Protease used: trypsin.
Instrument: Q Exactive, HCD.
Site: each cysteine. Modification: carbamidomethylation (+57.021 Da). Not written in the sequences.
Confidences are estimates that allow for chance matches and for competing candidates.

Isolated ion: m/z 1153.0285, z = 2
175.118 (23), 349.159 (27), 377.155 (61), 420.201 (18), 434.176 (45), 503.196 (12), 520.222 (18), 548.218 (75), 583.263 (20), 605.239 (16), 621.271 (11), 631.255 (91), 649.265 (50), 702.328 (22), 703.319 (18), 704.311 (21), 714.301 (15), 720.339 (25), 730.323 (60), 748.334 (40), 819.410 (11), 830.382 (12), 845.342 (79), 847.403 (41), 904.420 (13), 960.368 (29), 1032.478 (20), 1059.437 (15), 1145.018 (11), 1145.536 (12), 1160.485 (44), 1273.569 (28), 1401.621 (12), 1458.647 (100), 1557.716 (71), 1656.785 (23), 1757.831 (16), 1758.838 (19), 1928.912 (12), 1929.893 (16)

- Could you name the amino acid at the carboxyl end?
  Arginine, i.e. R.

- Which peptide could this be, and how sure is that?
  [Gln->pyro-Glu]-QQHGNTVVGQITVDMMYGGMR, 0.99

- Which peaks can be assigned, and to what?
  [(175.12, "y1"), (349.16, "a3"), (377.16, "b3"), (420.20, "y4"), (434.18, "b4"), (520.22, "a5"), (548.22, "b5"), (583.26, "y5"), (621.27, "a6"), (631.26, "b6-H2O"), (649.27, "b6"), (714.30, "y6"), (720.34, "a7"), (730.32, "b7-H2O"), (748.33, "b7"), (819.41, "a8"), (830.38, "b8-NH3"), (845.34, "y7"), (847.40, "b8"), (904.42, "b9"), (960.37, "y8"), (1032.48, "b10"), (1059.44, "y9"), (1160.49, "y10"), (1273.57, "y11"), (1401.62, "y12"), (1458.65, "y13"), (1557.72, "y14"), (1656.79, "y15"), (1757.83, "y16"), (1758.84, "y16 iso1")]

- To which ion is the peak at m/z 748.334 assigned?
  m/z 748.334 represents b7, namely the first 7 residues (QQHGNTV), charge 1+.

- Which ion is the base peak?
  The signal at m/z 1458.647 is annotated y13: the last 13 residues (GQITVDMMYGGMR), charge 1+.

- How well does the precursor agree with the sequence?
  The deviation from the calculated m/z of 1153.0297 is -1.1 ppm.